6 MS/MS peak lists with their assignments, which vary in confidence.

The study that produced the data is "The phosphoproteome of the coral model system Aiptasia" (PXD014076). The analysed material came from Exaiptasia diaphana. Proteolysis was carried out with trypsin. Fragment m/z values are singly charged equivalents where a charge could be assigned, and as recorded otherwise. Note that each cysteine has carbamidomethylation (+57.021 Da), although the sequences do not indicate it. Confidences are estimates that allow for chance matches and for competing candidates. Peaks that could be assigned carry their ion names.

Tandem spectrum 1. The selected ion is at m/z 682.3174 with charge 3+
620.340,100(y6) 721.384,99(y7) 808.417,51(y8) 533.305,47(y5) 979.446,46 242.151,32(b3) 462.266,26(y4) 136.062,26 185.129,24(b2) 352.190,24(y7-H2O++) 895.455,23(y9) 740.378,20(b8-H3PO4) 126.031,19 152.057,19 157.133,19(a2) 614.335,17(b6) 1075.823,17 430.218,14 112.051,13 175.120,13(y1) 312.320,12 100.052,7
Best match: LAGMQLGS(+79.97)PTNSSTSASLSR, very likely; alternatively LAGMQLGSPT(+79.97)NSSTSASLSR, long shot
Positional isomers that this scan does not fully resolve.

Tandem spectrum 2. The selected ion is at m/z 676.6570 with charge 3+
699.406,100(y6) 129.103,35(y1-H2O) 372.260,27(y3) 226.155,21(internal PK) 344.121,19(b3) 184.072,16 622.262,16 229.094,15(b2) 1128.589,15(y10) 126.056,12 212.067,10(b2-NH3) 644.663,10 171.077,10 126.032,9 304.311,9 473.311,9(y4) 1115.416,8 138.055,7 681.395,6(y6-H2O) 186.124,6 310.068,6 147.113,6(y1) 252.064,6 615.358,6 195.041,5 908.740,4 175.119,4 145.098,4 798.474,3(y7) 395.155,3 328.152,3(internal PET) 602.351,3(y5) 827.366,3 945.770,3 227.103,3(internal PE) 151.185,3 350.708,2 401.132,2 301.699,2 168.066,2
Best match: NNDLSNNQSENVPETPKK, near certain
Organism: Exaiptasia diaphana

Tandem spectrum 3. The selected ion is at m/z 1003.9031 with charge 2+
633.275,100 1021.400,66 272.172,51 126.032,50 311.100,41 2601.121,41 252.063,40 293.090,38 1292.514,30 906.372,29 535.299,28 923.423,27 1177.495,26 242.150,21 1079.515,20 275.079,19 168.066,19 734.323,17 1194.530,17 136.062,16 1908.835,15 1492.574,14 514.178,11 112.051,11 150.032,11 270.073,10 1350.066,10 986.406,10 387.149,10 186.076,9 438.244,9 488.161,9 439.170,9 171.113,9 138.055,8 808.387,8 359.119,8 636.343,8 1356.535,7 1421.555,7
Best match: unassigned

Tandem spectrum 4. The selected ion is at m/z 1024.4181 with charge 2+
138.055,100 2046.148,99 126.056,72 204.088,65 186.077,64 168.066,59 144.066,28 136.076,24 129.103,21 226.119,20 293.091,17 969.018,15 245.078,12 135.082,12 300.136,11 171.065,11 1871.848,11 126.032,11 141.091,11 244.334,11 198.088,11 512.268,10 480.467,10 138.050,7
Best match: unidentified

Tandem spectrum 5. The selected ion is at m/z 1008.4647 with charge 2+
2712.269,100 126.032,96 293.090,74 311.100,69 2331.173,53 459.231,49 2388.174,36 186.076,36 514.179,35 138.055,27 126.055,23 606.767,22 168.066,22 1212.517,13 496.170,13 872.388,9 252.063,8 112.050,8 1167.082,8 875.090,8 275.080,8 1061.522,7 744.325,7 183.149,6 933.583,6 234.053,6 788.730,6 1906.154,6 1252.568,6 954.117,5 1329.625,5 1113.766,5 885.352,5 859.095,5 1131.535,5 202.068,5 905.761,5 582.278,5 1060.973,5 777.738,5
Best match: none found

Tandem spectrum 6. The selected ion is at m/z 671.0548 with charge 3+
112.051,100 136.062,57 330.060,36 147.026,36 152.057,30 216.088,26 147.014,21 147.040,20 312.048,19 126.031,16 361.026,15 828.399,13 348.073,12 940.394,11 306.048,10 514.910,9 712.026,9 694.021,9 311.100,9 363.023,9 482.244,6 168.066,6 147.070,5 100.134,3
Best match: unassigned